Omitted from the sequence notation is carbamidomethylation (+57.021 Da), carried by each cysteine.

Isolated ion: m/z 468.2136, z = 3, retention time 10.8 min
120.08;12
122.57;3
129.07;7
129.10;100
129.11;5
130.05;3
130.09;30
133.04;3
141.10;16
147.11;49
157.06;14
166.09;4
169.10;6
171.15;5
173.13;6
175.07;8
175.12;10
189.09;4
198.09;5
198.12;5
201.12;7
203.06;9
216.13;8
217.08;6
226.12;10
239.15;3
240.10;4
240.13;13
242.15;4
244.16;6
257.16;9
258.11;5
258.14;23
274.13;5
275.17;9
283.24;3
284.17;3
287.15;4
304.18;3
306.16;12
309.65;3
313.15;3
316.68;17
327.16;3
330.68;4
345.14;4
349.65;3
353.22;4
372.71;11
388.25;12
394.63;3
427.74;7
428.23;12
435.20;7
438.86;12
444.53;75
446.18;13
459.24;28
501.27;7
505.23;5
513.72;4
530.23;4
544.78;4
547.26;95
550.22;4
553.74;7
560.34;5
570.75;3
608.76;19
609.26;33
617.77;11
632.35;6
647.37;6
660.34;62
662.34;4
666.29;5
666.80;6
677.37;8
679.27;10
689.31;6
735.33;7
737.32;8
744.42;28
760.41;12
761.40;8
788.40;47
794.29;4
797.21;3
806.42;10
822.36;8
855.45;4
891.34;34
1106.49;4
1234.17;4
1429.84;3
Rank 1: APQSKPDEDEMR
Posterior probability: 99%
Modified residues: none
Theoretical neutral mass: 1401.6194 Da
Cleavages seen: 10 of 11
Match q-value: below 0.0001
Protein match: Probable actin-related protein 2/3 complex subunit 3 (arx-5, Q9XWV3)
Protein positions: 122-133
Measured neutral mass: 1401.619 Da
Residues whose order the peaks leave open: S4-K5
Fragment matches: 175.12: y1, 306.16: y2, 435.20: y3, 550.22: y4, 679.27: y5, 794.29: y6, 891.34: y7, 446.18: y7++, 553.74: y9++, 617.77: y10++, 666.29: y11++, 444.53: y11+++, 169.10: b2, 608.76: y10-H2O++, 609.26: y10-NH3++, 141.10: a2, 129.11: immonium R, 666.80: y11++ isotope

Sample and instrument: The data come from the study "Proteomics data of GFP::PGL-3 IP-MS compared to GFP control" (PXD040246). The sample under study is from Caenorhabditis elegans. Proteins were digested with trypsin. Fragmentation: HCD; instrument: Orbitrap Exploris 480.